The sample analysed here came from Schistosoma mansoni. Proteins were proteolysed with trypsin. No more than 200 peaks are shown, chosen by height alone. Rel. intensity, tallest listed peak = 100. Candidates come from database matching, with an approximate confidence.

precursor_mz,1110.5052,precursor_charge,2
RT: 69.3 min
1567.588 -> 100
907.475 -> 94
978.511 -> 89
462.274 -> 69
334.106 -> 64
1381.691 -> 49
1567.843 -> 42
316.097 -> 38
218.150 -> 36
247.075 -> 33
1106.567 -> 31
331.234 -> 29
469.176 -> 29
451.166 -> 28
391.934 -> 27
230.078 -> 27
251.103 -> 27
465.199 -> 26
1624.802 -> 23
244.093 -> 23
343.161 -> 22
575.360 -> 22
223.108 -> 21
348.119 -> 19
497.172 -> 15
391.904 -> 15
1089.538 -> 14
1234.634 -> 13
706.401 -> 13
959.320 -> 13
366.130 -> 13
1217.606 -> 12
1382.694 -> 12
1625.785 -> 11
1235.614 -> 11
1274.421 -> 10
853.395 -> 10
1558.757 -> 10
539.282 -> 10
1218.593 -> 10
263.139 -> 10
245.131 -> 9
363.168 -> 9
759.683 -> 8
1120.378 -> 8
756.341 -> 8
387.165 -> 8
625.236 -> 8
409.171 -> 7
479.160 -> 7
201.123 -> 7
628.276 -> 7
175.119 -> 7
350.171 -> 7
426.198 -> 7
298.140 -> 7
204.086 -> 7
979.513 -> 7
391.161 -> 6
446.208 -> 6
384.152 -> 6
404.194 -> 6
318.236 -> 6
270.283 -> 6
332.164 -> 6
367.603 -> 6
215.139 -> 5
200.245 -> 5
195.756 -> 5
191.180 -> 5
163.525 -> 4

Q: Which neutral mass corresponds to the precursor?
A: From (m/z − 1.00728) × 2 we get 2218.996 Da.

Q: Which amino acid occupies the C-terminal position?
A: That is lysine (K).

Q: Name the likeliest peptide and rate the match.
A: MDSYVDQFQQAGGSMIMLAK [90%]

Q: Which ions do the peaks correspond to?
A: 218.15 [y2], 331.23 [y3], 462.27 [y4], 575.36 [y5], 706.40 [y6], 907.48 [y9], 978.51 [y10], 1106.57 [y11], 1234.63 [y12], 1381.69 [y13], 1624.80 [y15], 247.08 [b2], 334.11 [b3], 497.17 [b4], 201.12 [y2-NH3], 1089.54 [y11-NH3], 1217.61 [y12-NH3], 316.10 [b3-H2O], 479.16 [b4-H2O], 469.18 [a4], 223.11 [internal SY-CO], 244.09 [internal DQ], 245.13 [internal MI], 251.10 [internal SY], 263.14 [internal YV], 332.16 [internal SMI], 343.16 [internal VDQ], 348.12 [internal DSY-H2O], 350.17 [internal SYV], 366.13 [internal DSY], 391.16 [internal DQF], 404.19 [internal QFQ], 465.20 [internal DSYV], 979.51 [y10 13C], 1382.69 [y13 13C]

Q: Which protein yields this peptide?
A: fumarate hydratase (G4VB23), residues 473 to 492 (not unique: other genes encoding it, 1).

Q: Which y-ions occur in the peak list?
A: y2, y3, y4, y5, y6, y9, y10, y11, y12, y13 and y15.

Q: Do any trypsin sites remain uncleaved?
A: None.